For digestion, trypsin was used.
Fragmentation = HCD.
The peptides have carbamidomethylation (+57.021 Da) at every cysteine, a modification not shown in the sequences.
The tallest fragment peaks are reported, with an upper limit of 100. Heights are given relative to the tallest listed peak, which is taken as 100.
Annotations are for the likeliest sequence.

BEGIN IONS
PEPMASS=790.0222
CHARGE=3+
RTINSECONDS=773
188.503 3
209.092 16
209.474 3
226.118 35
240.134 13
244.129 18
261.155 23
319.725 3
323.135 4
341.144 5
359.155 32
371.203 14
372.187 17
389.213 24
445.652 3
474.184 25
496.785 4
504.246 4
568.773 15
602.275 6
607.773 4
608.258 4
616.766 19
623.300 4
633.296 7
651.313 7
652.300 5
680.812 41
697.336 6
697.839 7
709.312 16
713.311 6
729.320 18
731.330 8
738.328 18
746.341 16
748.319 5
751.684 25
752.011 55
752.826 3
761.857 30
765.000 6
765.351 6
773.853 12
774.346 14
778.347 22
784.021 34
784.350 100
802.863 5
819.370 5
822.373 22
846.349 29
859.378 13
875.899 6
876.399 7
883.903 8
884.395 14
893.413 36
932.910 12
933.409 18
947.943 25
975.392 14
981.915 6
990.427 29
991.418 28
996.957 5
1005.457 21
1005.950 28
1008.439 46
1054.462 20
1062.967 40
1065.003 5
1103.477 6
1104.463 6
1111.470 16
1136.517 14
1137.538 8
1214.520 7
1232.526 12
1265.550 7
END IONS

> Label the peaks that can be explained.
ion	m/z
parent-NH3^3+	784.350
y9	1008.439
b11^2+	680.812
y18^2+	1062.967
y8	893.413
b2-H2O	226.118
parent-H2O^3+	784.021
b3	359.155
y13^2+	761.857
b17^2+	990.427
b7	846.349
y17^2+ isotope	1005.950
y9-NH3	991.418
y19^3+	751.684
b4	474.184
y16^2+	947.943
y3	389.213
y2	261.155
y7	822.373
y17^2+	1005.457
b18^2+	1054.462
b10^2+	616.766
b12^2+	738.328
b2	244.129
b16^2+ isotope	933.409
b12-H2O^2+	729.320
y3-NH3	372.187
b19^2+	1111.470
y10^2+	568.773
y3-H2O	371.203
y10	1136.517
b8	975.392
b15^2+	859.378
b10	1232.526
b16^2+	932.910
b13^2+	773.853
b6	731.330
y15^2+	883.903
b10-H2O	1214.520
y8-NH3	876.399
y12^2+ isotope	697.839
y11^2+	633.296
y5	651.313
y12^2+	697.336
y6	765.351
b17-NH3^2+	981.915
b5	602.275
b6-H2O	713.311
b9	1103.477
y6-NH3	748.319
b3-H2O	341.144
y14^2+	819.370
y17-NH3^2+	996.957
b10-NH3^2+	608.258
y4	504.246

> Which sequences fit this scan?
{"DKDDKEDEKEKDAGNFDQNK": "99%"}